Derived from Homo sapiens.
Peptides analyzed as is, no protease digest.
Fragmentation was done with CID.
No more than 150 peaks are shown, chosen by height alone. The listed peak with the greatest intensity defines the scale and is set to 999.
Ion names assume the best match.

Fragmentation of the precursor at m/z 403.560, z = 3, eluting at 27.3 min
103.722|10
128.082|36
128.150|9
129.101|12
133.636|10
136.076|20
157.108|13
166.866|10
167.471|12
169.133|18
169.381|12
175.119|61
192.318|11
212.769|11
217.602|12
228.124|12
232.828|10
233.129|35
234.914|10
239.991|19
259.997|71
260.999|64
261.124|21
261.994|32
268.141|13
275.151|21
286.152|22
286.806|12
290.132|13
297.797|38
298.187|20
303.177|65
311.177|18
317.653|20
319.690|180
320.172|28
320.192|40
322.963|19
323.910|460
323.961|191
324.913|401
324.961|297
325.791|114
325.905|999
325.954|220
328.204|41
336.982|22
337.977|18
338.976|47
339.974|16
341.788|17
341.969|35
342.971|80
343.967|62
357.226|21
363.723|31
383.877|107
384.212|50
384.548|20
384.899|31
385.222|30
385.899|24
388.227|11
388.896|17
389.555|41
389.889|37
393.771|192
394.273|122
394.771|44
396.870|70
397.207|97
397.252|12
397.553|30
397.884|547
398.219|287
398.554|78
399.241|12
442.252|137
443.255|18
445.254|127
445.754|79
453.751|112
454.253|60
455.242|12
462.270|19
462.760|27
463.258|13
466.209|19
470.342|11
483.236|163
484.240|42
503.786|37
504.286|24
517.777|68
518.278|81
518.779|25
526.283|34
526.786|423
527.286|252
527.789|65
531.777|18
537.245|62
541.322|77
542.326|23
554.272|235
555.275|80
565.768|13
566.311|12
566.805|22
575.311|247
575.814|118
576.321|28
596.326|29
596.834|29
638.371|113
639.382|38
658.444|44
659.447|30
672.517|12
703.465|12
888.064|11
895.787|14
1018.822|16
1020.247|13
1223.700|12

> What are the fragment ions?
136.076 Imm-Y, 157.108 y1-H2O, 175.119 y1, 286.152 y2-NH3, 303.177 y2, 317.653 b5-NH3²⁺, 319.690 y5-NH3²⁺, 320.172 b2, 320.192 y5-NH3²⁺ isotope, 328.204 y5²⁺, 363.723 y6²⁺, 397.553 precursor-H2O³⁺, 397.884 precursor-NH3³⁺, 398.219 precursor-NH3³⁺ isotope, 398.554 precursor-NH3³⁺ 2nd isotope, 442.252 y3-NH3, 443.255 y3-NH3 isotope, 445.254 y7²⁺, 445.754 y7²⁺ isotope, 453.751 b7²⁺, 454.253 b7²⁺ isotope, 455.242 a3, 466.209 b3-NH3, 483.236 b3, 484.240 b3 isotope, 517.777 b8²⁺, 518.278 b8²⁺ isotope, 518.779 b8²⁺ 2nd isotope, 526.786 y8²⁺, 527.286 y8²⁺ isotope, 527.789 y8²⁺ 2nd isotope, 537.245 b4-NH3, 541.322 y4-NH3, 542.326 y4-NH3 isotope, 554.272 b4, 555.275 b4 isotope, 638.371 y5-NH3

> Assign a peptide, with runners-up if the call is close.
RYYAPVRQR
Match confidence: confident, 99%

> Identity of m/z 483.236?
At m/z 483.236 the ion is b3, which denotes the first 3 residues (RYY), charge 1+.

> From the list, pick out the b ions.
b2, b3, b4, b7 and b8.

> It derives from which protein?
Zinc finger MYM-type protein 3 (ZMYM3, Q14202), residues 1256 to 1264.